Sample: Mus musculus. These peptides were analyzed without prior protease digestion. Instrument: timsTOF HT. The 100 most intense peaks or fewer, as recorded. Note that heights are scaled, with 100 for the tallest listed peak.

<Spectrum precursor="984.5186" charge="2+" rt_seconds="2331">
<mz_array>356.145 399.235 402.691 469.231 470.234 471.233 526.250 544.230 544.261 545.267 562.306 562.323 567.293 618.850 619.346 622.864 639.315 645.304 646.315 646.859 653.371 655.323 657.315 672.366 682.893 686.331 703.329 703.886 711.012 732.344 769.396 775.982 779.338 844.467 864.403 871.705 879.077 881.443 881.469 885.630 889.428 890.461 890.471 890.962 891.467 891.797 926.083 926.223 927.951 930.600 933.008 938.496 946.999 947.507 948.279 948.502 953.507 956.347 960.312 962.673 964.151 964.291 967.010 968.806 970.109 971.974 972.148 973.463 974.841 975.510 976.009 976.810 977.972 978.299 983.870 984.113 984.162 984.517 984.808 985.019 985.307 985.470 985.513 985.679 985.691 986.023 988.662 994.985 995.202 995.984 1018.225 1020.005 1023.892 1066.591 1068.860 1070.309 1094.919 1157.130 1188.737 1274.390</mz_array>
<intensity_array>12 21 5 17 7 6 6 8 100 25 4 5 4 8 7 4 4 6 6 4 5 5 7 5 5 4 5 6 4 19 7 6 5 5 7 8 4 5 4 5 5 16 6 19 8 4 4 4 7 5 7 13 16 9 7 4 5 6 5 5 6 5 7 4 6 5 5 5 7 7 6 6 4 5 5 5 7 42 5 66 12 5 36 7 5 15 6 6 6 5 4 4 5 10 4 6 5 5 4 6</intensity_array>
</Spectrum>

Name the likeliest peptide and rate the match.
ELRPTLNELGISTPEELG
Estimated confidence: secure
Runners-up: none

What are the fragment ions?
356.145 [internal PEE] | 399.235 [b3] | 469.231 [internal PEEL] | 470.234 [internal PEEL+i] | 526.250 [y5-H2O] | 544.261 [y5] | 545.267 [y5+i] | 562.306 [b10²⁺] | 618.850 [b11²⁺] | 645.304 [y6] | 653.371 [b12-H2O²⁺] | 703.886 [b13-H2O²⁺] | 732.344 [y7] | 881.443 [b16-H2O²⁺] | 890.461 [b16²⁺] | 890.962 [b16²⁺+i] | 891.467 [b16²⁺+2i] | 938.496 [b17-NH3²⁺] | 946.999 [b17²⁺] | 947.507 [b17²⁺+i] | 953.507 [b8] | 975.510 [p-H2O²⁺] | 976.009 [p-H2O²⁺+i] | 984.517 [p²⁺] | 985.019 [p²⁺+i] | 985.513 [p²⁺+2i] | 986.023 [p²⁺+3i] | 1066.591 [b9]

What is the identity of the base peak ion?
The m/z 544.261 peak is y5, meaning the last 5 residues (PEELG), charge 1+.

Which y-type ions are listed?
y5, y6 and y7.

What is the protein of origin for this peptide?
Cytochrome c oxidase subunit 5A, mitochondrial (Cox5a, P12787), residues 125 to 142.